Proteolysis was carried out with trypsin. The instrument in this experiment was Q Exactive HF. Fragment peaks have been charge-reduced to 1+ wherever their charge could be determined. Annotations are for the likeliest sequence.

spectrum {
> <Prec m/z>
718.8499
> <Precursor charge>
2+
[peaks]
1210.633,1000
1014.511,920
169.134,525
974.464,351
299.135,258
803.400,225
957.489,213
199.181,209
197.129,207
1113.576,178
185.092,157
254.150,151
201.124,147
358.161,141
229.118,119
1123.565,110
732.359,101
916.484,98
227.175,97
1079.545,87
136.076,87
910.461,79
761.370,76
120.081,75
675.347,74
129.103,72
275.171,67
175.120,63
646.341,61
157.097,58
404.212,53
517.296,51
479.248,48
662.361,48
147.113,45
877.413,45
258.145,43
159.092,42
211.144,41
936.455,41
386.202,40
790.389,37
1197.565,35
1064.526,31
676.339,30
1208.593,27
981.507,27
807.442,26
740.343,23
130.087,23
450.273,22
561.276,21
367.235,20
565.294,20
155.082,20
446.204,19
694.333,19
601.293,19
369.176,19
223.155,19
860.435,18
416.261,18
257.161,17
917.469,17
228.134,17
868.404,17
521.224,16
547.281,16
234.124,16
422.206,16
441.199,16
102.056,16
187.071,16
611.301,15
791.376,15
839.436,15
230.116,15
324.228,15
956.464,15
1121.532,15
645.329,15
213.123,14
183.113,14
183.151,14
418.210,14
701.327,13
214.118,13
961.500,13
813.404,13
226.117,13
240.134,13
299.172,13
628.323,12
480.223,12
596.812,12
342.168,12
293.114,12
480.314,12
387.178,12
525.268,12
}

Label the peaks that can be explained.
102.056 = E immonium, 136.076 = Y immonium, 175.120 = y1, 201.124 = a2, 229.118 = b2, 358.161 = b3, 416.261 = y3, 521.224 = b4, 645.329 = y5, 732.359 = y6, 803.400 = y7, 916.484 = y8, 1079.545 = y9, 1208.593 = y10

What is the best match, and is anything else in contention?
DLEYLASNDLQR
Assignment confidence: good, 90%

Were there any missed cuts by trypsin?
Count: 0.

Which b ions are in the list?
b2, b3 and b4.